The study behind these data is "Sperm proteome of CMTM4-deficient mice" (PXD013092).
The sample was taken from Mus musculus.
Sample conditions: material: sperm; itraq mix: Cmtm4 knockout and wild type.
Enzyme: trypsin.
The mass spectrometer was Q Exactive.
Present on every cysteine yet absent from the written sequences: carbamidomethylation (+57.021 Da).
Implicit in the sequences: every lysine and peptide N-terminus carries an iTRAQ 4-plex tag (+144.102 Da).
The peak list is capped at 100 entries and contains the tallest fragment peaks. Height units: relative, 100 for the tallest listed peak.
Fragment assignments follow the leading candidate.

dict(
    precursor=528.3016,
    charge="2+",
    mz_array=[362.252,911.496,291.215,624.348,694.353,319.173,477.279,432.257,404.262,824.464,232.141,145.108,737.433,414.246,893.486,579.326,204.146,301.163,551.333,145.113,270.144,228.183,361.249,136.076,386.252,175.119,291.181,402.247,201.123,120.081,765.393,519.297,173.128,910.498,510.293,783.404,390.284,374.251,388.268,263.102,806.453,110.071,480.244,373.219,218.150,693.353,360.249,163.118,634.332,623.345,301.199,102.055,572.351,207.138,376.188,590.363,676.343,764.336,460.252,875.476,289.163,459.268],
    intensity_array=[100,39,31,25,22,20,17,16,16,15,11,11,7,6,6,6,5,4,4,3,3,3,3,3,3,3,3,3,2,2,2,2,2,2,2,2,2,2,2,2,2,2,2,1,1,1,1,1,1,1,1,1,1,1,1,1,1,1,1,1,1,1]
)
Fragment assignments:
y1 +K	291.215
y2 +A	362.252
y3 +D	477.279
y4 +F	624.348
y5 +I	737.433
y6 +S	824.464
b1 +S	232.141
b2 +S	319.173
b3 +I	432.257
b4 +F	579.326
b5 +D	694.353
b6 +A	765.393
y3-H2O	459.268
y3-NH3	460.252
y6-H2O	806.453
b2-H2O	301.163
b3-H2O	414.246
b5-H2O	676.343
a1	204.146
a2	291.181
a3	404.262
a4	551.333
prec-H2O++	519.297
int(SI-CO)	173.128
int(SI)	201.123
int(FD)	263.102
int(IFD)	376.188
imm. F	120.081
tag ion	145.108
Candidate peptides:
1. SSIFDAK, very strong, 99%
Modified residues: only the fixed ones
Formula: C42[13C]6H78N10[15N]2O14
Calculated monoisotopic mass: 1054.5902 Da
Share of listed intensity explained: 77%
Cleavages seen: 6 of 6
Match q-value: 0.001
Measured neutral mass: 1054.589 Da
Peptide ends: one end was not made by the enzyme